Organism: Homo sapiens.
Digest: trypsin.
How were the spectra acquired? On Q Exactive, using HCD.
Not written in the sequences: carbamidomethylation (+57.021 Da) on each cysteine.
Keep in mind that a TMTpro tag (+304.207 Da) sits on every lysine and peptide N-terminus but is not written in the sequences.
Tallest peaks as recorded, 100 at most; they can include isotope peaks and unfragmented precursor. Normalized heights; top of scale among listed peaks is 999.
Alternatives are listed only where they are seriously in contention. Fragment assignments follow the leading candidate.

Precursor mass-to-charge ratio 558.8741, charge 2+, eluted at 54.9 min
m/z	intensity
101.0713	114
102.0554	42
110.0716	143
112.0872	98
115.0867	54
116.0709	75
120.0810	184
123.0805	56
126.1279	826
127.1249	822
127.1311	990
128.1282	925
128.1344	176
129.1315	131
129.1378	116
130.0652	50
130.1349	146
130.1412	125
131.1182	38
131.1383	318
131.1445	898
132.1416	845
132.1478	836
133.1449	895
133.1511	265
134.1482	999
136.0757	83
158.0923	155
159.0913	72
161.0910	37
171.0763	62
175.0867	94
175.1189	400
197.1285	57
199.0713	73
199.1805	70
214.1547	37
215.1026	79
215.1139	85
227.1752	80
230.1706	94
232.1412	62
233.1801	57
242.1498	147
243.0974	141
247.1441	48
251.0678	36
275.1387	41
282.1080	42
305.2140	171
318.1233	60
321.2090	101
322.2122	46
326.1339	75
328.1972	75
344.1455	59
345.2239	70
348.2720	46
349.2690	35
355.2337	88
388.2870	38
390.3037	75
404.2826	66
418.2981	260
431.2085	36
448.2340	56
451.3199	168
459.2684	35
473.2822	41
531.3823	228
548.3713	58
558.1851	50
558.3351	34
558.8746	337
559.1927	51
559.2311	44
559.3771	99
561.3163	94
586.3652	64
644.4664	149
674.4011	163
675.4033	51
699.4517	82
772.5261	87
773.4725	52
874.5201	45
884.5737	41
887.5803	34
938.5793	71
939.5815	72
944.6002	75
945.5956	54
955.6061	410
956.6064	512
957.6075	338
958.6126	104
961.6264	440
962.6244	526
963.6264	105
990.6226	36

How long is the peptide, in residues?
A total of 7 residues.

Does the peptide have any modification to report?
No, there is none to report.

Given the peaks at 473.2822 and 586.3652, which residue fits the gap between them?
Spacing 113.0830 -> leucine or isoleucine (L/I), residue mass 113.0841.

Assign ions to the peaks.
175.1189 y1, 232.1412 y2, 345.2239 y3, 473.2822 y4, 586.3652 y5, 699.4517 y6, 418.2981 b1, 531.3823 b2, 644.4664 b3, 772.5261 b4, 158.0923 y1-NH3, 215.1139 y2-NH3, 328.1972 y3-NH3, 390.3037 a1, 558.8746 p²⁺, 355.2337 internal-ILQ, 101.0713 imm. Q, 112.0872 imm. R-NH3, 305.2140 cleaved tag, 126.1279 reporter ion, 127.1249 reporter ion, 127.1311 reporter ion, 128.1282 reporter ion, 128.1344 reporter ion, 129.1315 reporter ion, 129.1378 reporter ion, 130.1349 reporter ion, 130.1412 reporter ion, 131.1383 reporter ion, 131.1445 reporter ion, 132.1416 reporter ion, 132.1478 reporter ion, 133.1449 reporter ion, 133.1511 reporter ion, 134.1482 reporter ion, 559.3771 p²⁺ 13C

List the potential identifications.
LILQIGR - 0.98

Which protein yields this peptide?
UDP-N-acetylglucosamine transferase subunit ALG13 (ALG13, Q9NP73), residues 37 to 43.

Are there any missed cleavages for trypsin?
Zero missed sites.